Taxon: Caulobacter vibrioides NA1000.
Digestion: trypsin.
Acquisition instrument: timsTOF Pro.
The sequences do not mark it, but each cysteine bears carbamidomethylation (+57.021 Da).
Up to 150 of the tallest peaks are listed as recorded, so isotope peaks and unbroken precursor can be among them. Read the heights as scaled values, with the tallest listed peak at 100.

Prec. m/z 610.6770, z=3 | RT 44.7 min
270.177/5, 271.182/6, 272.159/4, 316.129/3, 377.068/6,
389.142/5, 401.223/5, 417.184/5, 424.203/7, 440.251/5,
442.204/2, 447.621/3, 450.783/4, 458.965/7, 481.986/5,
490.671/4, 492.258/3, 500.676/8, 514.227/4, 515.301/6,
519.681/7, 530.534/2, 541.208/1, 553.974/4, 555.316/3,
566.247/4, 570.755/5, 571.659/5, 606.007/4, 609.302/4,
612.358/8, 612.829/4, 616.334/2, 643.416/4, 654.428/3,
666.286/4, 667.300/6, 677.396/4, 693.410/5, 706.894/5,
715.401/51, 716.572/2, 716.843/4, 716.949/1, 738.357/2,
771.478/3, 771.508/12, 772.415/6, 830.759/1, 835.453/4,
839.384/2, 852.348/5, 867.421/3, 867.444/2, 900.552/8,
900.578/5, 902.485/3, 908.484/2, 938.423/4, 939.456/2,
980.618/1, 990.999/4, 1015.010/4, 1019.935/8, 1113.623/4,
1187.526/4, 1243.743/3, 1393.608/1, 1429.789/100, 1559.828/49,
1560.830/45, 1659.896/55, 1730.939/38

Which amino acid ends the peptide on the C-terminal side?
R = arginine.

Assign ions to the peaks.
b3 (270.177) | y2-NH3 (271.182) | b4 (401.223) | internal-VMGE (417.184) | y7^2+ (450.783) | y8^2+ (515.301) | y14^3+ (553.974) | y5 (643.416) | y12-NH3^2+ (706.894) | y12^2+ (715.401) | y6 (771.508) | y13-NH3^2+ (772.415) | y7 (900.552) | y9-NH3 (1113.623) | y10 (1243.743) | y12 (1429.789) | y14 (1659.896) | y15 (1730.939)

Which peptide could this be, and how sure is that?
VAVMGELTEEKLELLR
P(correct): 90%